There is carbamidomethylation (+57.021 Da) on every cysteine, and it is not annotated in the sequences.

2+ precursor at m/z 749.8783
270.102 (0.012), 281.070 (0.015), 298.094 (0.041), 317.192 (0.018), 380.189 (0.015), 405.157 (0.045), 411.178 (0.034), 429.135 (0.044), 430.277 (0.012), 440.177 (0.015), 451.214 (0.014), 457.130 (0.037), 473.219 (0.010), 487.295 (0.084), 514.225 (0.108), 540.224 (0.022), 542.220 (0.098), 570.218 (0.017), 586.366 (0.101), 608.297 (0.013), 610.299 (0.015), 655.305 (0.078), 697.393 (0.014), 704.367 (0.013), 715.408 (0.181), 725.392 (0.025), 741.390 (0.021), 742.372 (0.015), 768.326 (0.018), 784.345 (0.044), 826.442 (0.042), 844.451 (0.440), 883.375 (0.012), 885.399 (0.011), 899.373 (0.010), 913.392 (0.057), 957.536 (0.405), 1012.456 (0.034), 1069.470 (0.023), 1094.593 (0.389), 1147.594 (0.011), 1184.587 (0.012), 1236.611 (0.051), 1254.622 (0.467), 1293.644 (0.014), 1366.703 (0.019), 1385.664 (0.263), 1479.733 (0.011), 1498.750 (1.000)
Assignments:
317.192  y3 +AAR
430.277  y4 +L
487.295  y5 +G
586.366  y6 +V
715.408  y7 +E
844.451  y8 +E
957.536  y9 +L
1094.593  y10 +H
1254.622  y11 +C
1385.664  y12 +M
405.157  b3 +IMC
542.220  b4 +H
655.305  b5 +L
784.345  b6 +E
913.392  b7 +E
1012.456  b8 +V
1069.470  b9 +G
697.393  y7-H2O
826.442  y8-H2O
1236.611  y11-H2O
514.225  a4
885.399  a7
1498.750  p
270.102  int CH-CO
298.094  int CH
380.189  int HLE
411.178  int CHL
429.135  int MCH
540.224  int CHLE
Best hit: IMCHLEEVGLAAR
Confidence in the match: 99%
Elemental formula: C63H107N19O19S2; Error: -0.8 ppm; Explained intensity: 93%; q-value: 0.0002; Species: Mus musculus

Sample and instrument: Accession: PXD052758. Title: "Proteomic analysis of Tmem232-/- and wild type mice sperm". Source organism: Mus musculus. The sample: material: sperm from caudal epididymis; time: 8 weeks old; multiplexed genotypes: Tmem232 knockout and wild type. Protease used: trypsin. These spectra were measured on timsTOF Pro. Multiply charged fragments may be listed at their singly charged m/z, since the data were charge-deconvoluted.